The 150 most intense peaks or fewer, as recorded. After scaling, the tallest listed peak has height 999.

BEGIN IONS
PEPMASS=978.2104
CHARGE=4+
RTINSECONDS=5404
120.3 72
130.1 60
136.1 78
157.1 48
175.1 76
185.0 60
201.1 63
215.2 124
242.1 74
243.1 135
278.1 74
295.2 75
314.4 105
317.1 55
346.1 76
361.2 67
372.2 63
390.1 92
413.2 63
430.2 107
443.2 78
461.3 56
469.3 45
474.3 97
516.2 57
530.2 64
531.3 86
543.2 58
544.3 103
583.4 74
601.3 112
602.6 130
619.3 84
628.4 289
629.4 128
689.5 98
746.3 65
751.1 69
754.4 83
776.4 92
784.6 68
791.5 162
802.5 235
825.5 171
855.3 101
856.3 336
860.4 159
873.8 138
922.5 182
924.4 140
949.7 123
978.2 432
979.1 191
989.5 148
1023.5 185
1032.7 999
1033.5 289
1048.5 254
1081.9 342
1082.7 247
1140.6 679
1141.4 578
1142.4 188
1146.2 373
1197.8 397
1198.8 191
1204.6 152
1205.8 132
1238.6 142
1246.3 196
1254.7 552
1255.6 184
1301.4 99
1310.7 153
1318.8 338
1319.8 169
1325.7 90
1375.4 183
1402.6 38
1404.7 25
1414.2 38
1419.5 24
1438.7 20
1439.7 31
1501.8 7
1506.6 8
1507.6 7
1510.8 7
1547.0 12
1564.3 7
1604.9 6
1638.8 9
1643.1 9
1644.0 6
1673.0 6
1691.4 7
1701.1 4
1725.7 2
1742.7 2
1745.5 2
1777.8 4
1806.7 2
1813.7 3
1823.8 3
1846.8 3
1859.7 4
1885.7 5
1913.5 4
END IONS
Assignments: y1 = 175.1; y3 = 361.2; y4 = 474.3; y6 = 689.5; y7 = 776.4; y11 = 1204.6; y15++ = 802.5; y19++ = 1032.7; y20++ = 1081.9; y21++ = 1146.2; y22++ = 1197.8; y23++ = 1254.7; y24++ = 1318.8; y25++ = 1375.4; b2 = 243.1; b3 = 390.1; b4 = 461.3; b6 = 619.3; b10 = 1048.5; y1-H2O = 157.1; b3-H2O = 372.2; b4-H2O = 443.2; b5-H2O = 530.2; b6-H2O = 601.3; a2 = 215.2; a8 = 791.5; y17++ or b17++ = 924.4; imm. F = 120.3; y11 M+1 = 1205.8
First choice: ELFASALSNDLLQNCQVSEEDGRGEPAMESSQIVSR [firm, 99%]
Precursor mass error: -0.8 ppm
Explained intensity: 42%
Bond coverage: 19 of 35
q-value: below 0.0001
Measured neutral mass: 3908.812 Da
Stretches of unproven order: E1-L2, S5-A6, L7-D10, S18-D21, G22-E25, P26-E29, S31-Q32, V34-S35

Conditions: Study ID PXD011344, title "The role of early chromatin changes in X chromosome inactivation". The origin of the sample is Mus musculus. Conditions of this sample: strain: TX1072 female embryonic stem cell line or derived clone; material: embryonic stem cell nuclear extract; extract: anti-FLAG immunoprecipitation, on-bead digest. Proteolysis: trypsin. Instrument: Orbitrap Fusion (fragmentation by HCD). MS2 resolution: low (0.5 m/z tolerance).